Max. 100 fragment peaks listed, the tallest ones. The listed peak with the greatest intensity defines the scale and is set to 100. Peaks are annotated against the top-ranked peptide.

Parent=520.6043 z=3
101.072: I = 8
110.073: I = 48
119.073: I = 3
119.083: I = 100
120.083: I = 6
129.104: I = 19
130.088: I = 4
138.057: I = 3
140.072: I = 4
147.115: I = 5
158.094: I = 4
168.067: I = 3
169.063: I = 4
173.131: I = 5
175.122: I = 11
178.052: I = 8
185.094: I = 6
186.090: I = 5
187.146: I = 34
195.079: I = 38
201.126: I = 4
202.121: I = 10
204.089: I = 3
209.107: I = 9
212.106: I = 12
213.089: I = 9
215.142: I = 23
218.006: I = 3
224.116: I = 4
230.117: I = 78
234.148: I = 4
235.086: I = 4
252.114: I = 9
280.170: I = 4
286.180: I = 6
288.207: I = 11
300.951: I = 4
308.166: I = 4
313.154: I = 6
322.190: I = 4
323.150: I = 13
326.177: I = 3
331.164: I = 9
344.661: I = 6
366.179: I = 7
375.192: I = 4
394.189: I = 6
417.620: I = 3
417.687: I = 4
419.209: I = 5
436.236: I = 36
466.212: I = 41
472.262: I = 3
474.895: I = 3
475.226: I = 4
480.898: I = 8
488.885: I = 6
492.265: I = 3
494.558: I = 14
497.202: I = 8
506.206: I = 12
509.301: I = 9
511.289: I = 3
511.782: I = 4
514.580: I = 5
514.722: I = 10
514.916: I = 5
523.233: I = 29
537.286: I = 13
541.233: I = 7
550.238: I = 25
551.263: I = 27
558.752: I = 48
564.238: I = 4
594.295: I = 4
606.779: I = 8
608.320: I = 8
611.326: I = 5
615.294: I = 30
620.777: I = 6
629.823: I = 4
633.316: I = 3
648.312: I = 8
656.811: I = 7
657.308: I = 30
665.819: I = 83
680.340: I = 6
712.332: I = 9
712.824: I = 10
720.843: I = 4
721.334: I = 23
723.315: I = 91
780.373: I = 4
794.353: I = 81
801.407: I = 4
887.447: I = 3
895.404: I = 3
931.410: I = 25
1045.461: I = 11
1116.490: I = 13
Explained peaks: y1 +R (175.122), y2 +I (288.207), y3^2 +D (202.121), y5 +AH (611.326), y7 +FE (887.447), y10^2 +DGK (594.295), y11^2 +A (629.823), y12^2 +T (680.340), b2 +VT (201.126), b9^2 (475.226), y1-NH3 (158.094), a2 (173.131), parent-NH3^3 (514.916), imm. H (110.073), imm. F (120.083)
Leading candidate: VTTADGKFEAHDIR (probable, 90%)
Chemical formula: C67H106N20O23 | Calculated monoisotopic mass: 1558.7740 Da | Mass error: +10.9 ppm | Share of listed intensity explained: 9% | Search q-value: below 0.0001 | Order taken from the database: V1-T2, D5-K7, F8-E9, A10-H11
Apparently also in the isolation window: TQTLANHAGDDNFR [z=3] - b2 (230.117), y2 (322.190), b3 (331.164), y3 (436.236), y4 (551.263), y6 (723.315), y7 (794.353), y8 (931.410), y9 (1045.461), y10 (1116.490)

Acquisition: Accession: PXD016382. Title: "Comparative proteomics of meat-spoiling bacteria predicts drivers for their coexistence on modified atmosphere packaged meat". Recorded for this sample: material: bacterial cells; medium: meat simulation medium; time: exponential growth phase. Protease used: trypsin. Fragment spectra were generated by HCD and measured on Q Exactive HF-X.